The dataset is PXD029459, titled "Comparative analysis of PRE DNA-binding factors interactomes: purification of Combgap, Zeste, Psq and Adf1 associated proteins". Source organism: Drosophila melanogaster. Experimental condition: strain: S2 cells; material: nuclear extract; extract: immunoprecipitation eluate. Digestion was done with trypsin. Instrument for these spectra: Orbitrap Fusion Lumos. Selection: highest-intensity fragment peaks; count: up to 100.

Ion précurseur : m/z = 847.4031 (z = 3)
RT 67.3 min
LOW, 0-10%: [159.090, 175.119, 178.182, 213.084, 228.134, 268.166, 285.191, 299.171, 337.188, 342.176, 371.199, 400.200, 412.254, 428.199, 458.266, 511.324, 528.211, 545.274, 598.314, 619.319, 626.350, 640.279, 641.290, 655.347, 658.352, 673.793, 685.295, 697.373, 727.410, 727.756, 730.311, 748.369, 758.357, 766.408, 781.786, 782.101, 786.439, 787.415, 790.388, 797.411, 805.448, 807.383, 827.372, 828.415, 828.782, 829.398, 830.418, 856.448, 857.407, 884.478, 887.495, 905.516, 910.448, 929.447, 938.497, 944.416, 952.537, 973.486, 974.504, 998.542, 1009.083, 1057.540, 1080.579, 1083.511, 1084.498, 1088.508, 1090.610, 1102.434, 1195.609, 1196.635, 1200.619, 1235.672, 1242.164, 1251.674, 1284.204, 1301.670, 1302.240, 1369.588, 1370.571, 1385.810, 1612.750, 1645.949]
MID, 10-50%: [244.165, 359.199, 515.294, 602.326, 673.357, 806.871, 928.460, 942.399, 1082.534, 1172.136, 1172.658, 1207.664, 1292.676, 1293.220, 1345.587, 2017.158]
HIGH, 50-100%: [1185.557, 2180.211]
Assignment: AVGALVDAC(cam)APGLC(cam)PDWELWDPK
Confidence in the match: 99%
PTMs: carbamidomethylation on C9 and carbamidomethylation on C14; Chemical formula: C114H170N28O34S2; Monoisotopic mass: 2539.1876 Da; Intensity explained: 37%; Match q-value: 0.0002; Protein: Filamin-A (cher, Q9VEN1); Protein's organism: Drosophila melanogaster; Residues the ladder does not order: A1-G3, A8-C9, W17-E18, P22-K23
Fragment assignments: 159.090 imm. W, 228.134 b3, 244.165 y2, 268.166 internal-PGL, 299.171 b4, 359.199 y3, 412.254 b5, 428.199 internal-PGLC(cam), 511.324 b6, 528.211 internal-PDWE, 545.274 y4, 626.350 b7, 640.279 internal-PGLC(cam)PD, 641.290 internal-PDWEL, 658.352 y5, 758.357 y12 2+, 806.871 y13 2+, 827.372 internal-PDWELW, 857.407 b9, 910.448 b10-H2O, 928.460 b10, 973.486 y7, 1082.534 b12, 1088.508 y8, 1185.557 y9, 1195.609 b13, 1345.587 y10, 1612.750 y13